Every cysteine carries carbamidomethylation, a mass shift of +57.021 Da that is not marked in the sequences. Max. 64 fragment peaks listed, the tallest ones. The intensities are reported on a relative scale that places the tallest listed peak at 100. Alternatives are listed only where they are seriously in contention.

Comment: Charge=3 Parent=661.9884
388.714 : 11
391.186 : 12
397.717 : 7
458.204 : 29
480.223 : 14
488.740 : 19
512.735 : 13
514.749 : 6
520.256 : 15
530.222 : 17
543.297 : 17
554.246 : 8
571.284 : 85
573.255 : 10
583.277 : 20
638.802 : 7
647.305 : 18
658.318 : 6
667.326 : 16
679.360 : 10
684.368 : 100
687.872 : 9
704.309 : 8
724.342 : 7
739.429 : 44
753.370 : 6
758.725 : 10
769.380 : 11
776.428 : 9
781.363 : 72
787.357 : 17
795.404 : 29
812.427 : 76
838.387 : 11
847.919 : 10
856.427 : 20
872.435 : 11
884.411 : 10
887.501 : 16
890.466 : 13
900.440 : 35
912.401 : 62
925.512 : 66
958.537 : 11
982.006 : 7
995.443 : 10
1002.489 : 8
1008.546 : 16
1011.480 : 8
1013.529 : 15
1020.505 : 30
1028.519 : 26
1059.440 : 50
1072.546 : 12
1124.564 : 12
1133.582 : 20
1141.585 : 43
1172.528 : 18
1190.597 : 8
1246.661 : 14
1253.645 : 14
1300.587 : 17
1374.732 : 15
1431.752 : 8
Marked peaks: 458.204 is y4; 571.284 is y5; 684.368 is y6; 812.427 is y7; 925.512 is y8; 1072.546 is y9; 520.256 is b5; 667.326 is b6; 781.363 is b7; 391.186 is b7²⁺; 912.401 is b8; 1059.440 is b9; 530.222 is b9²⁺; 1172.528 is b10; 1300.587 is b11; 795.404 is y7-NH3; 397.717 is y7-H2O²⁺; 1008.546 is y9-CH4SO; 724.342 is y12-NH3²⁺; 995.443 is b9-CH4SO; 753.370 is a7; 884.411 is a8; 704.309 is internal PDVFNM
Matches:
* AHPDVFNMM[+15.9949]LQILED[-18.0106]GR: 0.60
* AHPDVFNMM[+15.9949]LQILE[-18.0106]DGR: 0.25
Observed mass: 1982.943 Da

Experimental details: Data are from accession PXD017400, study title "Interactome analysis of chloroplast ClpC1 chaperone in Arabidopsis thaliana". The sample originates from Arabidopsis thaliana. The digest was prepared with trypsin. MS instrument: Q Exactive.